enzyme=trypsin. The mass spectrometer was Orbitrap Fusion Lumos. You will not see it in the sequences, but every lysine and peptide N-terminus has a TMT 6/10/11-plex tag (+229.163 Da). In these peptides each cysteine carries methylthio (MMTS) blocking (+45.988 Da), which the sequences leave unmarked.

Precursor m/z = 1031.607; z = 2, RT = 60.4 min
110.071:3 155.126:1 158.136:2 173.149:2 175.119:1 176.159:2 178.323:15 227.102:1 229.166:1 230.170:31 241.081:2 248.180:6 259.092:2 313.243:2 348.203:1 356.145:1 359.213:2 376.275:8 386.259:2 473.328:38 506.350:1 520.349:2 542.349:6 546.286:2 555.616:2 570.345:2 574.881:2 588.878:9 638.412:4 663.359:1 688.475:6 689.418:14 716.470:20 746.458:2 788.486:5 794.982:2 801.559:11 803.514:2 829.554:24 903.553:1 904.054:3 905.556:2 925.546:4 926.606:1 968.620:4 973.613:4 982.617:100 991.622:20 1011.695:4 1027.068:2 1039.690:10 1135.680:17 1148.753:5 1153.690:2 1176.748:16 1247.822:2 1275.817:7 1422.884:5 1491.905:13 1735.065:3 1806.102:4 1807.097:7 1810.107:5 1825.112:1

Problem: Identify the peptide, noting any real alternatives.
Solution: EKIPLHVFS[+79.9663]PK (prob. 99%)

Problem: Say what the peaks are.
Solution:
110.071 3 immonium H
155.126 1 ?
158.136 2 ?
173.149 2 ?
175.119 1 ?
176.159 2 ?
178.323 15 ?
227.102 1 ?
229.166 1 ?
230.170 31 cleaved tag
241.081 2 ?
248.180 6 ?
259.092 2 ?
313.243 2 ?
348.203 1 int(PLH)
356.145 1 ?
359.213 2 b1
376.275 8 y1
386.259 2 ?
473.328 38 y2
506.350 1 ?
520.349 2 b5++
542.349 6 y3-H3PO4
546.286 2 ?
555.616 2 ?
570.345 2 ?
574.881 2 ?
588.878 9 b6++
638.412 4 b7++
663.359 1 ?
688.475 6 a2
689.418 14 y4-H3PO4
716.470 20 b2
746.458 2 b9-H3PO4++
788.486 5 y5-H3PO4
794.982 2 b10-H3PO4++
801.559 11 a3
803.514 2 y10-H3PO4++
829.554 24 b3
903.553 1 ?
904.054 3 ?
905.556 2 ?
925.546 4 y6-H3PO4
926.606 1 b4
968.620 4 ?
973.613 4 ?
982.617 100 parent-H3PO4++
991.622 20 ?
1011.695 4 a5
1027.068 2 ?
1039.690 10 b5
1135.680 17 y8-H3PO4
1148.753 5 a6
1153.690 2 ?
1176.748 16 b6
1247.822 2 a7
1275.817 7 b7
1422.884 5 b8
1491.905 13 b9-H3PO4
1735.065 3 ?
1806.102 4 ?
1807.097 7 ?
1810.107 5 ?
1825.112 1 ?

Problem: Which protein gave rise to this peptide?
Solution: Isoform 2 of PDZ and LIM domain protein 5 (Pdlim5, Q8CI51-2), residues 308 to 318; number of other genes with the same peptide: 2.